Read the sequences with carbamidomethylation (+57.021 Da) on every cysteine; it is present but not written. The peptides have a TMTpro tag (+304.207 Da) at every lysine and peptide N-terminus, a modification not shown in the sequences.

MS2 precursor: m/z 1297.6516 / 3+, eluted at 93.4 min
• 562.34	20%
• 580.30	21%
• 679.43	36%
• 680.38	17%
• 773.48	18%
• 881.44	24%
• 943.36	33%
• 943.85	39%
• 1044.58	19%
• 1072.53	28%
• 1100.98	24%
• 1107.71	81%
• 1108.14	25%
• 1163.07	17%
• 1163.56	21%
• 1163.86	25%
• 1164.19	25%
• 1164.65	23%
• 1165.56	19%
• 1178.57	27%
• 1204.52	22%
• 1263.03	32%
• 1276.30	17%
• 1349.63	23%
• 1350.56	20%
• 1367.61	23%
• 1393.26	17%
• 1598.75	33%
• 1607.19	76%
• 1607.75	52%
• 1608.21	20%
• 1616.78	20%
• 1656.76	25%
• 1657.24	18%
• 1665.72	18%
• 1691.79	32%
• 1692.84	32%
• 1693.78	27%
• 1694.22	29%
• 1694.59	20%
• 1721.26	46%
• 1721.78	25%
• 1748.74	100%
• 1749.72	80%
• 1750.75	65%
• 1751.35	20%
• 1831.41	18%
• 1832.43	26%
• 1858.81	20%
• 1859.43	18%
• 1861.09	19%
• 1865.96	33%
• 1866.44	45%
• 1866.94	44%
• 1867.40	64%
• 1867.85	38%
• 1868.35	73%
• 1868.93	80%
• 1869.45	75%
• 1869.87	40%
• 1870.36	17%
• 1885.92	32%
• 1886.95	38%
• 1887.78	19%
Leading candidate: SLGPNSCSANGPGLYLIHGPNLYCYSDVEK, firm
Modified residues: only the fixed ones | Intensity explained: 43% | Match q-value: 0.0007 | Measured neutral mass: 3889.933 Da | Order not shown by the fragments: S1-L2, P4-N5, S6-A9, N10-G11, P12-I17, P20-L22, S26-D27
Peaks accounted for: y2 = 580.30, y3 = 679.43, y5 = 881.44, y6 = 1044.58, y7 = 1204.52, y8 = 1367.61, y11 = 1691.79, y12 = 1748.74, y13 = 1885.92, y13++ = 943.36, y27++ = 1665.72, y28++ = 1694.22, b3 = 562.34, b5 = 773.48, b9 = 1178.57, b11 = 1349.63, b19++ = 1100.98, b22++ = 1263.03, b27++ = 1607.19, b29++ = 1721.26, b14-H2O = 1598.75, b18++ or y26-H2O+++ = 1072.53, b14 or y26++ = 1616.78, y3 isotope = 680.38, b11 isotope = 1350.56, y11 isotope = 1692.84, y12 isotope = 1749.72, y13 isotope = 1886.95

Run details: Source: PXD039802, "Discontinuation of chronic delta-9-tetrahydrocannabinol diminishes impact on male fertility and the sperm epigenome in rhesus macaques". Sample species: Macaca mulatta. Sample details: run type: fraction series; material: seminal fluid; mixed conditions: pre-THC, moderate THC, heavy THC and post-discontinuation samples plus pooled reference. The digesting enzyme was trypsin. Spectrometer: Orbitrap Fusion. MS2 resolution: low (0.5 m/z tolerance).